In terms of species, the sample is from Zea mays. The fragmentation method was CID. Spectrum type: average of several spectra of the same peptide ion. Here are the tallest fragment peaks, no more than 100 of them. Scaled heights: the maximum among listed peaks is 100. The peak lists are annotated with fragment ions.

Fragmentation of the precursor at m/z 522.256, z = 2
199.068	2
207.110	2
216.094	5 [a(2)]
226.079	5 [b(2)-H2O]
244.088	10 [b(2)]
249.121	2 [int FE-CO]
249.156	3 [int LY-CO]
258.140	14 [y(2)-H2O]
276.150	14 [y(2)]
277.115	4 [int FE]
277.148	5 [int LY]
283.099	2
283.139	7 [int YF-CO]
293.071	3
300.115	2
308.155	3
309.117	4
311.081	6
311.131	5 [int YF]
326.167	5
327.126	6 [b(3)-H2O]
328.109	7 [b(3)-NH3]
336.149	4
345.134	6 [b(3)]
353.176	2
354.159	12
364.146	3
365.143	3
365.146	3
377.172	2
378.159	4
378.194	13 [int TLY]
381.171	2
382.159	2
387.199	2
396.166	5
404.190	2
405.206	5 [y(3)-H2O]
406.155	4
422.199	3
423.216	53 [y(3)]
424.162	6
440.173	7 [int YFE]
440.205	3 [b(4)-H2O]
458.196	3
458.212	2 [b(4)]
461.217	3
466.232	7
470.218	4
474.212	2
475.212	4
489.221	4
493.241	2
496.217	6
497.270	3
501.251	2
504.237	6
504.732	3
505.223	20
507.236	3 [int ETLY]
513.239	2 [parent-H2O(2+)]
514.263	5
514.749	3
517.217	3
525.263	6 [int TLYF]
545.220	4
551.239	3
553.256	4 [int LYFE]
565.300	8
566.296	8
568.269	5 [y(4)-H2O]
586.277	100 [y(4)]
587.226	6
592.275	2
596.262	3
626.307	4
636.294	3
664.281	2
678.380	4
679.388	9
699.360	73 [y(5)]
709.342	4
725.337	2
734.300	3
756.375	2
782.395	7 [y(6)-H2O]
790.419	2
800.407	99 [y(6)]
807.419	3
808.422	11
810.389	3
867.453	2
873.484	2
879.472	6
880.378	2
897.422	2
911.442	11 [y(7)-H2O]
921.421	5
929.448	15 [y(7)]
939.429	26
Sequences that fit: {"NETLYFEK": 0.99}
PTMs: none | Share of listed intensity explained: 62% | Bonds covered: 6 of 7 | Species: Zea mays